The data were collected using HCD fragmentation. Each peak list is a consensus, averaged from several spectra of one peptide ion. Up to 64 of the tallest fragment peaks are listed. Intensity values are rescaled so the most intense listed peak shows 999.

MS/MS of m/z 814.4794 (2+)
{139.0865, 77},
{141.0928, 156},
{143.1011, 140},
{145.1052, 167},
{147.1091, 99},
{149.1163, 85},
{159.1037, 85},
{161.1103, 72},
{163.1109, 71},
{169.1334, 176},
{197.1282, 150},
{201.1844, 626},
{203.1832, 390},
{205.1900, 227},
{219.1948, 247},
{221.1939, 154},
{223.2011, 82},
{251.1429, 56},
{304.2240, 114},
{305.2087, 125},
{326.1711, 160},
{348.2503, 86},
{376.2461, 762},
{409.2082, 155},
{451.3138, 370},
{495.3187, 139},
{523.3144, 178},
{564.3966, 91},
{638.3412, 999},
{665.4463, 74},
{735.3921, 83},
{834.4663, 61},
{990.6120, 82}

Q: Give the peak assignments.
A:
- 451.3138: y1
- 564.3966: y2
- 665.4463: y3
- 990.6120: y6
- 376.2461: b1
- 523.3144: b2
- 638.3412: b3
- 735.3921: b4
- 834.4663: b5
- 348.2503: a1
- 495.3187: a2
- 169.1334: internal PV-CO
- 197.1282: internal PV
- 326.1711: internal PVE
- 305.2087: whole tag

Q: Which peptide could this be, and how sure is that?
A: (itraq8)-AFDPVETIK(itraq8)
Estimated probability: 0.99

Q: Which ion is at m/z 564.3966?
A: m/z 564.3966, ion y2, the last 2 residues (IK), charge 1+.

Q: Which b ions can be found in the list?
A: b1, b2, b3, b4 and b5.

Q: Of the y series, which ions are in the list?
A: y1, y2, y3 and y6.

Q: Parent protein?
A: Beta carbonic anhydrase 1, chloroplastic (BCA1, P27140), residues 125 to 133.